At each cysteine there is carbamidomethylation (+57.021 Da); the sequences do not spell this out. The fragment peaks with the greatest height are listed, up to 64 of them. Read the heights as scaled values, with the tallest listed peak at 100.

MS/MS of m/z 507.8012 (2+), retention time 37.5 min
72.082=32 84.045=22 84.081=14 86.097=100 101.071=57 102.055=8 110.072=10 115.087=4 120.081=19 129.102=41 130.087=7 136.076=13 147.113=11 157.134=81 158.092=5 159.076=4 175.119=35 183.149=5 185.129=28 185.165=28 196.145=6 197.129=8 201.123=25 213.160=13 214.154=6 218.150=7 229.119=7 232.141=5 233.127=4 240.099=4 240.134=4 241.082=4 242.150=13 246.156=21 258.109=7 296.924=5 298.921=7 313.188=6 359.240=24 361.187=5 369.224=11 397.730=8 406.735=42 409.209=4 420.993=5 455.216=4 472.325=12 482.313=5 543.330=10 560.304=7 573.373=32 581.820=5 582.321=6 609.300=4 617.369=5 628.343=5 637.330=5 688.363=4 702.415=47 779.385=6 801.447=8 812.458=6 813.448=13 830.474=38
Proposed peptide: ALQETLLAR
Certainty: 99%
Close rivals: none in contention
Matched intensity: 61%; Cleavages seen: 7 of 8; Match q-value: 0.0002; Protein match: ATP-dependent Clp protease proteolytic subunit (clpP, Q0RHW2); Position in protein: 164-172
Fragment assignments: 175.119 y1 +R, 246.156 y2 +A, 359.240 y3 +L, 472.325 y4 +L, 573.373 y5 +T, 702.415 y6 +E, 830.474 y7 +Q, 185.129 b2 +AL, 313.188 b3 +Q, 158.092 y1-NH3, 812.458 y7-H2O, 813.448 y7-NH3, 406.735 y7-H2O^2, 157.134 a2, 214.154 int LQ-CO, 240.099 int QE-H2O, 242.150 int LQ, 258.109 int QE, 84.045 Imm-E-H2O, 86.097 Imm-L/I, 101.071 Imm-Q, 102.055 Imm-E

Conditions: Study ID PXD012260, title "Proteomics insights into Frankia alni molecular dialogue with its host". Sample source (organism): Frankia alni ACN14a. The sample: strain: ACN14a. Proteins were digested with trypsin. Mass spectrometer: Q Exactive.